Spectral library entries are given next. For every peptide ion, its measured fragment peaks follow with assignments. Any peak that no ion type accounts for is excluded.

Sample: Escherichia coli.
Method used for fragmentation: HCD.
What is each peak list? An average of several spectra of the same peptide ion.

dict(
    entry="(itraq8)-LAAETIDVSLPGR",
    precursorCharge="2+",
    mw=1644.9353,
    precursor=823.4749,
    masses=[175.120, 305.211, 312.168, 329.195, 390.301, 418.296, 489.334, 529.313, 560.372, 628.381, 689.415, 743.409, 957.543, 1018.576, 1086.585, 1157.623, 1228.661],
    heights=[31, 31, 39, 45, 17, 100, 36, 13, 16, 85, 15, 13, 18, 20, 15, 30, 72],
    ion=["y(1)+", "tag ion", "y(3)-NH3+", "y(3)+", "a(1)+", "b(1)+", "b(2)+", "y(5)+", "b(3)+", "y(6)+", "b(4)+", "y(7)+", "y(9)+", "b(7)+", "y(10)+", "y(11)+", "y(12)+"]
)
Reliability: near certain, 99%

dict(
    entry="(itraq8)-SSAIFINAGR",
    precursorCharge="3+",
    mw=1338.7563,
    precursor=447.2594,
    masses=[158.094, 175.121, 305.213, 417.224, 461.267, 479.279, 522.321, 530.310, 532.309, 550.317, 663.401, 677.378],
    heights=[52, 100, 37, 75, 44, 38, 31, 49, 28, 91, 31, 55],
    ion=["y(1)-NH3+", "y(1)+", "tag ion", "y(4)+", "b(2)-H2O+", "b(2)+", "a(3)+", "y(5)+", "b(3)-H2O+", "b(3)+", "b(4)+", "y(6)+"]
)
Reliability: near certain, 99%

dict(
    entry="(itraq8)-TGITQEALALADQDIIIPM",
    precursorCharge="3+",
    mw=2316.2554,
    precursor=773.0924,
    masses=[101.072, 102.056, 247.112, 305.209, 359.121, 406.258, 430.159, 463.280, 548.374, 576.366, 677.408, 805.467, 934.520, 1005.550, 1118.636, 1189.675],
    heights=[9, 14, 100, 10, 14, 6, 9, 6, 9, 17, 6, 7, 11, 23, 12, 16],
    ion=["imm. Q", "imm. E", "y(2)+", "tag ion", "internal DQD", "b(1)+", "internal ADQD", "b(2)+", "a(3)+", "b(3)+", "b(4)+", "b(5)+", "b(6)+", "b(7)+", "b(8)+", "b(9)+"]
)
Reliability: near certain, 99%

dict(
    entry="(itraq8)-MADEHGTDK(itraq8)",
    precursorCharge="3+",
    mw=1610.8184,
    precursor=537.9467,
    masses=[102.056, 110.072, 305.210, 436.252, 451.317, 566.345, 622.317, 724.417, 751.359],
    heights=[7, 100, 11, 12, 15, 6, 25, 13, 20],
    ion=["imm. E", "imm. H", "tag ion", "b(1)+", "y(1)+", "y(2)+", "b(3)+", "y(4)+", "b(4)+"]
)
Reliability: near certain, 99%

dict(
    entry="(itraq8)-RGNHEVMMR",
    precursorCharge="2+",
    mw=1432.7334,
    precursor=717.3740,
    masses=[104.053, 110.072, 158.093, 175.119, 289.131, 385.223, 441.232, 449.744, 490.762, 499.279, 536.269, 564.796, 615.351, 632.373, 708.360, 708.861, 870.480, 898.472, 916.411, 973.441],
    heights=[4, 12, 4, 69, 10, 6, 12, 50, 6, 32, 15, 14, 5, 4, 10, 100, 5, 12, 4, 19],
    ion=["imm. M", "imm. H", "y(1)-NH3+", "y(1)+", "y(2)-NH3+", "b(4)++", "b(5)-NH3++", "b(5)++", "b(6)-NH3++", "b(6)++", "y(4)+", "b(7)++", "b(3)-NH3+", "b(3)+", "prec-H2O++", "prec-NH3++", "a(5)+", "b(5)+", "y(7)+", "y(8)+"]
)
Reliability: near certain, 99%

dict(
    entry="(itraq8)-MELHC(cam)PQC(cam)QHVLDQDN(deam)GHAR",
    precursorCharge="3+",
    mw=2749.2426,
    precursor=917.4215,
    masses=[110.072, 175.120, 195.089, 226.120, 305.211, 436.253, 440.240, 555.268, 565.298, 678.382, 798.357, 799.372, 813.370, 815.443, 913.384, 975.474, 1026.465, 1125.535],
    heights=[100, 28, 11, 12, 20, 22, 97, 50, 32, 24, 24, 22, 9, 19, 14, 19, 23, 13],
    ion=["imm. H", "y(1)+", "internal GH", "internal PQ", "tag ion", "b(1)+", "y(4)+", "y(5)+", "b(2)+", "b(3)+", "y(7)+", "y(7)+ isotope", "b(10)++", "b(4)+", "y(8)+", "b(5)+", "y(9)+", "y(10)+"]
)
Reliability: near certain, 99%